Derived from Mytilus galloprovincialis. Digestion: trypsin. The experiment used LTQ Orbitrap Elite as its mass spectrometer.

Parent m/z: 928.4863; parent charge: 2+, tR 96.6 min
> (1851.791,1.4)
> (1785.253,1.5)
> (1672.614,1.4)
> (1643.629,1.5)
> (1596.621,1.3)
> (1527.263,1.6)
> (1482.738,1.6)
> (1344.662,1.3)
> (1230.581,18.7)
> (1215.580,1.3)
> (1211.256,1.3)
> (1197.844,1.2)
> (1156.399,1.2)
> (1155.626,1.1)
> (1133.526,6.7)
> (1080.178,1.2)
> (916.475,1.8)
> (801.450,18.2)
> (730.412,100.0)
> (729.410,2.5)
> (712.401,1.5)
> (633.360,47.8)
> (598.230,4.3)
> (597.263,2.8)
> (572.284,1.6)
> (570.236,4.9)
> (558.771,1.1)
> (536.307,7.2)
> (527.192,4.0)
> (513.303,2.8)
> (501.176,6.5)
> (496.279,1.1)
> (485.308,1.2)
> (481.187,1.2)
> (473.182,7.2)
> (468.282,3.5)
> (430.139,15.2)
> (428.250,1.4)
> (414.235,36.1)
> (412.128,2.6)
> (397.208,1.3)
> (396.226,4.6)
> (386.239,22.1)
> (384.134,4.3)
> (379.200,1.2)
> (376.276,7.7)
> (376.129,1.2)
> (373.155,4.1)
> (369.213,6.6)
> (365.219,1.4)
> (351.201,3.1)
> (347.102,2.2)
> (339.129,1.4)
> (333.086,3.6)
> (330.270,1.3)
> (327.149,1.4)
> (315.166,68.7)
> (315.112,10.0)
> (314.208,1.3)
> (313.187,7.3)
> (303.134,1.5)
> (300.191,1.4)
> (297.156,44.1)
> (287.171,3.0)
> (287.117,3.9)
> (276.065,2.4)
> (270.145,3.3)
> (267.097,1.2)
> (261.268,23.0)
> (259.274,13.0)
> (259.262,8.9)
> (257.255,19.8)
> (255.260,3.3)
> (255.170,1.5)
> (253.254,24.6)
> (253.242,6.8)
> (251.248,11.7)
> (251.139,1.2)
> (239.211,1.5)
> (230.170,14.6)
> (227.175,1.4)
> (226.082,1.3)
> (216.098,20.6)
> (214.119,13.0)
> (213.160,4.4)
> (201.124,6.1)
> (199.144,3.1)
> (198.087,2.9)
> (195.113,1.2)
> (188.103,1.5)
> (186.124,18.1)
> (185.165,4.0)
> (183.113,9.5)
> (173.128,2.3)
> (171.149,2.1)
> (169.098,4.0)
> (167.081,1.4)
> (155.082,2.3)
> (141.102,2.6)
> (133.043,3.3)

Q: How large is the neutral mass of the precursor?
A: The calculation (m/z − 1.00728) × 2 returns 1854.958 Da.

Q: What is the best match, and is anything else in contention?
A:
1. VTNVVIPGC[Carbamidomethyl]DAPPC[Carbamidomethyl]K[TMT6plex], 99%

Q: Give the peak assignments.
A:
y4 730.41
b3 315.17
y3 633.36
b3-H2O 297.16
b4 414.24
a4 386.24
internal TN 216.10
y9 1230.58
y5 801.45
internal NV-CO 186.12
internal PGC[Carbamidomethyl]D 430.14
tag ion 230.17
internal NV 214.12
internal PGC[Carbamidomethyl] 315.11
b2-H2O 183.11
y1 376.28
internal NVV 313.19
y2 536.31
y8 1133.53
internal PGC[Carbamidomethyl]DA 501.18
b2 201.12
b4-H2O 396.23
internal VI 213.16
internal PGC[Carbamidomethyl]DAP 598.23
internal AP 169.10
internal VI-CO 185.17
internal GC[Carbamidomethyl]D 333.09
Imm-C(cam) 133.04
internal VV 199.14
a3 287.17
internal TN-H2O 198.09
b5 513.30
internal AP-CO 141.10
internal C[Carbamidomethyl]D 276.07
internal PG 155.08
a2 173.13
internal C[Carbamidomethyl]DA 347.10
internal VV-CO 171.15
y6 916.48
y4-H2O 712.40
internal TN-CO 188.10
b4-NH3 397.21
a5 485.31
internal PP 195.11
b5-NH3 496.28